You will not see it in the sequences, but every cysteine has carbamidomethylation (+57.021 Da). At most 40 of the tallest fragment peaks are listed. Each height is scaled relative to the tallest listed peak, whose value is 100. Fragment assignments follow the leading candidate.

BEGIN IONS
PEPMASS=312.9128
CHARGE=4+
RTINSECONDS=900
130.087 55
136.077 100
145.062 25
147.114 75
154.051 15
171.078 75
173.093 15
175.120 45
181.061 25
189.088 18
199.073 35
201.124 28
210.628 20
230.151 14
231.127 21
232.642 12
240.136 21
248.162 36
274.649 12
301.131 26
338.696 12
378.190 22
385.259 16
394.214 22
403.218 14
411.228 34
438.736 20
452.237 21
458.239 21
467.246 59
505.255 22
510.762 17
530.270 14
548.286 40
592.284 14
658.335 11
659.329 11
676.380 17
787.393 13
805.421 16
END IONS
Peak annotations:
y1 +K	147.114
y2 +T	248.162
y3 +Y	411.228
y4 +H	548.286
y4^2	274.649
y5 +K	676.380
y5^2	338.696
y6 +E	805.421
y6^2	403.218
y7^2 +A	438.736
y8^2 +G	467.246
y9^2 +S	510.762
y1-NH3	130.087
y2-H2O	230.151
y4-H2O	530.270
y6-H2O^2	394.214
y8-H2O^2	458.239
a2	201.124
int(SG)	145.062
int(HY)	301.131
immonium Y	136.077
Sequences that fit:
  VESGAEKHYTK	near certain
Chemical formula: C54H85N15O19
Theoretical neutral mass: 1247.6146 Da
Precursor mass error: +6.0 ppm
Backbone bonds with an ion: 9 of 10
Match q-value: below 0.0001
Order taken from the database: V1-E2

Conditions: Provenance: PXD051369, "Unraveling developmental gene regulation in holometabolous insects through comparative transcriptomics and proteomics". The biological material was derived from Bombyx mori. Recorded for this sample: material: whole animal; time: egg, freshly laid (white); stage: egg. The digestion used trypsin. Data were collected with HCD fragmentation on Orbitrap Exploris 480.